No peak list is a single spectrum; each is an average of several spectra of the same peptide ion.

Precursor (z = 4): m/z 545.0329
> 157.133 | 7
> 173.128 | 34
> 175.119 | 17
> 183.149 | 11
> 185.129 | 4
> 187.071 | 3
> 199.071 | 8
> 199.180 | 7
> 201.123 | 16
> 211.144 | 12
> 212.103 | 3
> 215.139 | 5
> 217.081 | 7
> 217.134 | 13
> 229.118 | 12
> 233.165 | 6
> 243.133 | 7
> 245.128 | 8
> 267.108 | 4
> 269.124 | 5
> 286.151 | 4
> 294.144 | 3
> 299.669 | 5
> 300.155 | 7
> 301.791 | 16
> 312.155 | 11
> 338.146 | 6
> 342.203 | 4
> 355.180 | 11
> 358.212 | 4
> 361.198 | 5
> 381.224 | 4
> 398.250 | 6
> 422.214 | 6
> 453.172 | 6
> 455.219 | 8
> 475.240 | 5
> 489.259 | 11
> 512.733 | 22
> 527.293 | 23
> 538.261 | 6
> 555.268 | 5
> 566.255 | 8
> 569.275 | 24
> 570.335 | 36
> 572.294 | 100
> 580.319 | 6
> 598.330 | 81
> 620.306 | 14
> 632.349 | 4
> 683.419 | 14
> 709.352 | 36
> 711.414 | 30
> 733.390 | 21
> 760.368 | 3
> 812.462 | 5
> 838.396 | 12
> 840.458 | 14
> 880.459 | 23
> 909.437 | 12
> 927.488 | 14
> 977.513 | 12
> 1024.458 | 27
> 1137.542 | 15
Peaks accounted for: 175.119 [y1 +R], 361.198 [y2 +W], 475.240 [y3 +N], 572.294 [y4 +P], 709.352 [y5 +H], 355.180 [y5^2+], 838.396 [y6 +E], 909.437 [y7 +A], 455.219 [y7^2+], 1024.458 [y8 +D], 512.733 [y8^2+], 1137.542 [y9 +L], 569.275 [y9^2+], 286.151 [b2 +ER], 527.293 [b4 +IQ], 598.330 [b5 +A], 299.669 [b5^2+], 711.414 [b6 +L], 840.458 [b7 +E], 927.488 [b8 +S], 555.268 [y4-NH3], 269.124 [b2-NH3], 381.224 [b3-H2O], 580.319 [b5-H2O], 570.335 [a5], 683.419 [a6], 812.462 [a7], 157.133 [internal-AL-CO], 173.128 [internal-SI-CO], 185.129 [internal-AL], 187.071 [internal-DA], 199.071 [internal-ES-H2O], 201.123 [internal-SI], 212.103 [internal-PN], 215.139 [internal-LE-CO], 217.081 [internal-ES], 229.118 [internal-LD], 243.133 [internal-LE], 267.108 [internal-EH], 300.155 [internal-LDA], 338.146 [internal-AEH], 342.203 [internal-ILD], 398.250 [internal-RIQ], 453.172 [internal-DAEH]
Peptide call: ERIQALESILDAEHPNWR
Chance of being right: 99%
Explained intensity: 77%; Bond coverage: 15 of 17; From protein: Phage shock protein B (pspB, P0AFM9); Position in protein: 55-72

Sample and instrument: Organism of origin: Escherichia coli. Acquired with HCD fragmentation.